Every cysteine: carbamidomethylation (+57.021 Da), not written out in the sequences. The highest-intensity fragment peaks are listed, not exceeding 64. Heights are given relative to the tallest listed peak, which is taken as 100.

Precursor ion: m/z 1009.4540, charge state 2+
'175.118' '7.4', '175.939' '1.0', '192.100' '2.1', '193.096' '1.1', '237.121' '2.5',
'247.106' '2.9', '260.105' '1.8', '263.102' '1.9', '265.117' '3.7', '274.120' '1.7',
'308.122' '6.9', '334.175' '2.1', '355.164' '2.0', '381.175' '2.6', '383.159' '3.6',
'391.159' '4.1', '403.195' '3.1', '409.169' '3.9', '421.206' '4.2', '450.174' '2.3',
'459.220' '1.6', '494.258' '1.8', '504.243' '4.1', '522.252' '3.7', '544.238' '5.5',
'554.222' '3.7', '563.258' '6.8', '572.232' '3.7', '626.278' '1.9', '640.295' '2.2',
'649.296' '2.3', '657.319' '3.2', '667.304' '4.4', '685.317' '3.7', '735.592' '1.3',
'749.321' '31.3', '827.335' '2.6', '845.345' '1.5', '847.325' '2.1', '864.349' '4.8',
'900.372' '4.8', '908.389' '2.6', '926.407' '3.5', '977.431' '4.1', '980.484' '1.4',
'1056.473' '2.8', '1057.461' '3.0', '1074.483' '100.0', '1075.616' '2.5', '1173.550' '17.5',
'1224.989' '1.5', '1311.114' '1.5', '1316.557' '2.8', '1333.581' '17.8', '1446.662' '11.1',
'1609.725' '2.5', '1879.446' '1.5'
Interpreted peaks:
m/z 175.12: y1
m/z 450.17: y3
m/z 563.26: y4
m/z 749.32: y6
m/z 864.35: y7
m/z 977.43: y8
m/z 1074.48: y9
m/z 1173.55: y10
m/z 1333.58: y11
m/z 1446.66: y12
m/z 1609.73: y13
m/z 265.12: b2
m/z 409.17: b4
m/z 572.23: b5
m/z 685.32: b6
m/z 845.35: b7
m/z 847.33: y7-NH3
m/z 1056.47: y9-H2O
m/z 1057.46: y9-NH3
m/z 1316.56: y11-NH3
m/z 247.11: b2-H2O
m/z 391.16: b4-H2O
m/z 554.22: b5-H2O
m/z 827.34: b7-H2O
m/z 926.41: b8-H2O
m/z 237.12: a2
m/z 381.18: a4
m/z 544.24: a5
m/z 657.32: a6
m/z 260.11: int(CV)
m/z 274.12: int(LC)
m/z 308.12: int(SGY)
m/z 334.18: int(GYL)
m/z 421.21: int(SGYL)
Putative IDs:
1. YTSGYLCVPLDGEICDR (99%)
Modifications: only the fixed ones; Chemical formula: C86H132N22O30S2; Calculated mass: 2016.8921 Da; Precursor mass error: +0.7 ppm; Backbone bonds with an ion: 12 of 16; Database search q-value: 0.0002; Protein: Riboflavin biosynthesis protein RibBA (ribAB, I7GAE8); Protein positions: 52-68; Measured neutral mass: 2016.893 Da; Order not shown by the fragments: Y1-T2, S3-G4, G12-E13, C15-D16

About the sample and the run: Species sampled: Mycolicibacterium smegmatis. Experimental condition: material: cells; genotype: CarD-FLAG; treatment: anhydrotetracycline induction; dose: 1 ng/mL anhydrotetracycline; time: stationary phase (24 h); medium: Middlebrook 7H9 with 0.2% glycerol and 0.05% Tween 80; extract: anti-FLAG immunoprecipitation eluate. Proteins were proteolysed with trypsin. MS2 spectra: HCD, acquired on Orbitrap Fusion Lumos.